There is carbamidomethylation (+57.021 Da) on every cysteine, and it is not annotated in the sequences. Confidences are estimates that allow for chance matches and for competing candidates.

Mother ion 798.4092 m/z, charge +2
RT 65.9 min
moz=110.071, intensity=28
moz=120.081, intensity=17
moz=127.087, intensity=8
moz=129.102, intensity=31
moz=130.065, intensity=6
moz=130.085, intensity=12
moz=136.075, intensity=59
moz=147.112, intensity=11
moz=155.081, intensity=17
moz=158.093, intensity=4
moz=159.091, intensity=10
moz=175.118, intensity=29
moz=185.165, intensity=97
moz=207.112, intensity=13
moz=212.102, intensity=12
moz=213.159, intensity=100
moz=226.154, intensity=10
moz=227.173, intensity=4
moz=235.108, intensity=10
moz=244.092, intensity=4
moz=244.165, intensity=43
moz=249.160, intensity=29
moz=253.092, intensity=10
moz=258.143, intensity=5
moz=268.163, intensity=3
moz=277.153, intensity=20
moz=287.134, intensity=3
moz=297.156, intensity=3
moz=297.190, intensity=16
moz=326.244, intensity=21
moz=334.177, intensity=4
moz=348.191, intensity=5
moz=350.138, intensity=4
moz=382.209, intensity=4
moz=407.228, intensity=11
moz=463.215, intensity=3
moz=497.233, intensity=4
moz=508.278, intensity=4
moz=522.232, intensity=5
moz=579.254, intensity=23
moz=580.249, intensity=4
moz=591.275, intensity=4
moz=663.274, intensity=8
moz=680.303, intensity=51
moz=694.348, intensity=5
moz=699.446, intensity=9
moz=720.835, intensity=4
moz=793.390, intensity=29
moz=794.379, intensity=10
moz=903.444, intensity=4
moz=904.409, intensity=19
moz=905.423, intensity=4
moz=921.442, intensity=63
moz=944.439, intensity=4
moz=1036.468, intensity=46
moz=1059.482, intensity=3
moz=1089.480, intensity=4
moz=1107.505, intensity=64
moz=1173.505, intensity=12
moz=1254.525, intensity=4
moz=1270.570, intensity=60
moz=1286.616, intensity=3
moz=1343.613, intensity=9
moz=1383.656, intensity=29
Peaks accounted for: 175.118 (y1), 522.232 (y4), 579.254 (y5), 680.303 (y6), 793.390 (y7), 921.442 (y8), 1036.468 (y9), 1107.505 (y10), 1270.570 (y11), 1383.656 (y12), 213.159 (b2), 326.244 (b3), 158.093 (y1-NH3), 287.134 (y2-NH3), 663.274 (y6-NH3), 904.409 (y8-NH3), 185.165 (a2), 207.112 (int(YA-CO)), 227.173 (int(IL)), 235.108 (int(YA)), 244.092 (int(DQ)), 249.160 (int(LY-CO)), 277.153 (int(LY)), 348.191 (int(LYA)), 463.215 (int(LYAD)), 136.075 (immonium Y)
Ranking:
* VILYADQITGSMER 99%
PTMs: none
Formula: C69H114N18O23S
Intensity explained: 69%
Bonds covered: 10 of 13
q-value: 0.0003
Measured neutral mass: 1594.804 Da

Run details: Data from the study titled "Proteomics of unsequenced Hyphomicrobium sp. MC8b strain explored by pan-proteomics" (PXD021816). This sample is of Hyphomicrobium sp. MC8b origin. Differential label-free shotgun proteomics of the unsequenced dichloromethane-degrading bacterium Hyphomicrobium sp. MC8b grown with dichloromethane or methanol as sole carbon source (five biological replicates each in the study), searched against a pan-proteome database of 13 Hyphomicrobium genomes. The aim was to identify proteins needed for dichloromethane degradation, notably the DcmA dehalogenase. Conditions of this sample: strain: MC8b; material: cells; medium: mineral minimal medium; time: exponential phase; genome: PRJEB40967. The proteins were cleaved with trypsin. Tandem mass spectra were obtained on Q Exactive HF.